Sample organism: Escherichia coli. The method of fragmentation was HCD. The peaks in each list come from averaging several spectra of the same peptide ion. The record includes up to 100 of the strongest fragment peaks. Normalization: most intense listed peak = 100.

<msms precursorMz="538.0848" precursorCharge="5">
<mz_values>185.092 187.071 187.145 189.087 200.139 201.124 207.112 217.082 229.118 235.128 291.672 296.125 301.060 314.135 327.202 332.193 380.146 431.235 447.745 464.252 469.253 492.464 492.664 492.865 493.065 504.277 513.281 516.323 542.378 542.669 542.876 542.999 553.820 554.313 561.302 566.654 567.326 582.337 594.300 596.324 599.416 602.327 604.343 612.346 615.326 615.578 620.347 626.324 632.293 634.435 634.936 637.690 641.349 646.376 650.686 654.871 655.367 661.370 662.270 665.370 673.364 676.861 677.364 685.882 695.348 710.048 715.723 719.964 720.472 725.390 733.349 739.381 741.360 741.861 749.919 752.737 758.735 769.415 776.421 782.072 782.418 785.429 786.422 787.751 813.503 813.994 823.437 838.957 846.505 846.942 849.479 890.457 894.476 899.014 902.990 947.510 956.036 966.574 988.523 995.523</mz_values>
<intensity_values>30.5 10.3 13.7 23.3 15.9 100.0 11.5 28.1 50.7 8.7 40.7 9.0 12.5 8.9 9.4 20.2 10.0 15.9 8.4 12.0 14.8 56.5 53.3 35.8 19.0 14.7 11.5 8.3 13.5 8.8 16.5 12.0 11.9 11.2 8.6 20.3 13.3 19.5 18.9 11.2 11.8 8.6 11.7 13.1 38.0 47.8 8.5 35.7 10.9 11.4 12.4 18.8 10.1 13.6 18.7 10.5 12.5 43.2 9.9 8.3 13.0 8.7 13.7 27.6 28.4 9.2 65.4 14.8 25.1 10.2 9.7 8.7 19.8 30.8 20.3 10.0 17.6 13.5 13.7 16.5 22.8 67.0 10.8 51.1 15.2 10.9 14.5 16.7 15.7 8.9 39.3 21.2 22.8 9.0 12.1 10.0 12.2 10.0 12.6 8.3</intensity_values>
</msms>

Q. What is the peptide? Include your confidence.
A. LDPSEYANVKAQFVLRASDLHNAK - 99%

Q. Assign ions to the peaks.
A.
  200.14 y2-H2O
  201.12 a2
  229.12 b2
  235.13 y4(2+)
  291.67 y5(2+)
  296.13 PSE-H2O internal
  314.14 PSE internal
  332.19 y3
  380.15 SEY internal
  469.25 y4
  492.46 y22(5+)
  492.66 y22(5+) 13C
  492.87 y22(5+) 13C2
  493.07 y22(5+) 13C3
  516.32 FVLR internal
  566.65 y15(3+)
  582.34 y5
  612.35 y11(2+)
  637.69 y17(3+)
  661.37 y18(3+)
  662.27 PSEYAN internal
  677.36 y12-NH3(2+)
  685.88 y12(2+)
  715.72 y19(3+)
  758.74 y20(3+)
  776.42 y14-H2O(2+)
  785.43 y14(2+)
  787.75 y21(3+)
  849.48 y15(2+)
  899.01 y16(2+)
  956.04 y17(2+)
  995.52 b18(2+)